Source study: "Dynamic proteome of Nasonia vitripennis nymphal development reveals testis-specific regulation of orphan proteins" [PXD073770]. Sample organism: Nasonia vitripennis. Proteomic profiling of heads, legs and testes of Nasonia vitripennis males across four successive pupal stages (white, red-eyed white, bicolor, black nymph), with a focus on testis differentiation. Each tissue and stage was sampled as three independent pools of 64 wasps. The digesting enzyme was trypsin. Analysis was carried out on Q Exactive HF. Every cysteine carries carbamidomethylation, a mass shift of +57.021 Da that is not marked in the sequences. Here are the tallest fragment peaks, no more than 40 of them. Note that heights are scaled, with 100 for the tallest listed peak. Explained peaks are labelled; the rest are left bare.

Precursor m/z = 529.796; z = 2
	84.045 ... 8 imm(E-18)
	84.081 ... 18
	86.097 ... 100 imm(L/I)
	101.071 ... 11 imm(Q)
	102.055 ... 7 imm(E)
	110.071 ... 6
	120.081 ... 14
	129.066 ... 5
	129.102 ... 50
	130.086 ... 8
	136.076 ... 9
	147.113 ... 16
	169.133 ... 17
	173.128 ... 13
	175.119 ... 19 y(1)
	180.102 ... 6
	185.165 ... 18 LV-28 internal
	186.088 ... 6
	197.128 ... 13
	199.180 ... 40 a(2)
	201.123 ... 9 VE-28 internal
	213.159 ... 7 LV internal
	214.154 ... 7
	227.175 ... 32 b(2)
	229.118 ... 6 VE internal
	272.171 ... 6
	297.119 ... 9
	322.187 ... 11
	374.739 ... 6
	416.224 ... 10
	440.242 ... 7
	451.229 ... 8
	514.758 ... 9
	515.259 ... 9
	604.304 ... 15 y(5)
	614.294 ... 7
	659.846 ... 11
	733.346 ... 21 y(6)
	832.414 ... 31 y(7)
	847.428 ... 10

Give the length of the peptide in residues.
Residue count: 9.

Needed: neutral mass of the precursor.
The calculation (m/z − 1.00728) × 2 returns 1057.577 Da.

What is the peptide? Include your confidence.
ILVETAQER - 99%

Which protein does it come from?
Presenilin (100113489, A0A7M7TD63), residues 286 to 294.

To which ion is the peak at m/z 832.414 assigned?
The ion observed at m/z 832.414 is y(7). It represents the last 7 residues (VETAQER), charge 1+.

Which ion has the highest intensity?
The peak at m/z 86.097 is imm(L/I): the immonium ion of leucine or isoleucine.